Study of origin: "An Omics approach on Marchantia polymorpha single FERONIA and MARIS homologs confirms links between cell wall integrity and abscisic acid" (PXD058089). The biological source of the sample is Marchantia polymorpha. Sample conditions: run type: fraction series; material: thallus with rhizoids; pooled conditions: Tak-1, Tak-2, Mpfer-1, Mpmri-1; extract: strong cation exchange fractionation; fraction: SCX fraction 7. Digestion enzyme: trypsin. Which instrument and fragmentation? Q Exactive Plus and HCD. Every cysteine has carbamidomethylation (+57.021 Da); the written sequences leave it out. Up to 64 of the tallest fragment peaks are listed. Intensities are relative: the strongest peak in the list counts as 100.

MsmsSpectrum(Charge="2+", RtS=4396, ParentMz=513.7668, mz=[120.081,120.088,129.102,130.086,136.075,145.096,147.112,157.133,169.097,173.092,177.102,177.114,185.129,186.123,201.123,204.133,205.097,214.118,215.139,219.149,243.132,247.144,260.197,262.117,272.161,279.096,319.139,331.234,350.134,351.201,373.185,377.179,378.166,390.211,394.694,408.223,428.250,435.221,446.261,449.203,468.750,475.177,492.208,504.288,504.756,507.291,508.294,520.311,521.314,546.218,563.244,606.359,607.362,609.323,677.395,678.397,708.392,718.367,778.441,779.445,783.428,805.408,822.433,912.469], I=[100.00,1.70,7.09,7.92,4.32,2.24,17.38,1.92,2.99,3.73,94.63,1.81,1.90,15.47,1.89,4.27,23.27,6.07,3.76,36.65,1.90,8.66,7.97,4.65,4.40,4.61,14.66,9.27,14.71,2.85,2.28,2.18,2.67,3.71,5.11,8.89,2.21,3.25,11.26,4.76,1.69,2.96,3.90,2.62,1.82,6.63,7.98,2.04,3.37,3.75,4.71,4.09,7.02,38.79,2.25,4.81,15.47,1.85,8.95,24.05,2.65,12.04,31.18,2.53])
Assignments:
120.081 F immonium
129.102 y1-H2O
130.086 y1-NH3
136.075 Y immonium
147.112 y1
157.133 internal-AI-CO
177.102 a2
185.129 internal-AI
186.123 internal-NV-CO
205.097 b2
214.118 internal-NV
260.197 y2
262.117 internal-FN
279.096 internal-YD
319.139 b3
331.234 y3
350.134 internal-YDA
377.179 internal-NVY
378.166 internal-VYD
428.250 y4-H2O
446.261 y4
449.203 internal-VYDA
492.208 internal-NVYD
504.756 prec-H2O++
609.323 y5
708.392 y6
805.408 y7-NH3
822.433 y7
Assignment: GFNVYDAIK [very high]
Modifications: none
Chemical formula: C48H71N11O14
Precursor error: +0.8 ppm
Share of listed intensity explained: 70%
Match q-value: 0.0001
Protein: Peroxidase (AXG93_3698s1040, A0A176VXC1)
Position in protein: 114-122
Organism: Marchantia polymorpha
Residues the ladder does not order: G1-F2